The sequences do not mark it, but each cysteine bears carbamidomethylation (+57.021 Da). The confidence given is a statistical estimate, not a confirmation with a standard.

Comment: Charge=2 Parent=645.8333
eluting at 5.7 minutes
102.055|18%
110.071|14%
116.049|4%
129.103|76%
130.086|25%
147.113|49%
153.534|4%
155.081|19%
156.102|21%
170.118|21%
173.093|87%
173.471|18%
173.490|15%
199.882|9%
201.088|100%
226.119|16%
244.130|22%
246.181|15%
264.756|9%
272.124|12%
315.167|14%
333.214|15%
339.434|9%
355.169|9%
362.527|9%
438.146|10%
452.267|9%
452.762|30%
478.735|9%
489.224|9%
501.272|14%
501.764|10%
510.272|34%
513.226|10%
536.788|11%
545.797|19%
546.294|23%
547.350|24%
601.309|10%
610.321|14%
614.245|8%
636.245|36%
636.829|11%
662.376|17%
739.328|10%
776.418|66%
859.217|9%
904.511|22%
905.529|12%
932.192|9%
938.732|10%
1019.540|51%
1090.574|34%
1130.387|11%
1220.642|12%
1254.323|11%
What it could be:
* AEADKNDK(hib)SVK [very likely]
Monoisotopic mass: 1289.6463 Da
Error: +4.4 ppm
Share of listed intensity explained: 70%
Bond coverage: 10 of 10
Protein: Heat shock protein HSP 90-alpha (Hsp90aa1, P07901)
Position in protein: 651-661
Organism: Mus musculus
Fragment ions: imm(E) 102.055, y(1)-H2O 129.103, y(1)-NH3 130.086, y(1) 147.113, a(2) 173.093, b(2) 201.088, a(3) 244.130, y(2) 246.181, b(3) 272.124, internal ADK 315.167, y(3) 333.214, y(7) 2+ 452.762, y(8)-H2O 2+ 501.272, y(8)-NH3 2+ 501.764, y(8) 2+ 510.272, y(9)-H2O 2+ 536.788, y(9) 2+ 545.797, y(9) 2+ 13C 546.294, y(4) 547.350, y(10)-H2O 2+ 601.309, y(10) 2+ 610.321, p-H2O 2+ 636.829, y(5) 662.376, y(6) 776.418, y(7) 904.511, y(8) 1019.540, y(9) 1090.574

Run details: The biological source of the sample is Mus musculus. Proteolysis was carried out with trypsin. MS instrument: Q Exactive Plus | fragmentation: HCD.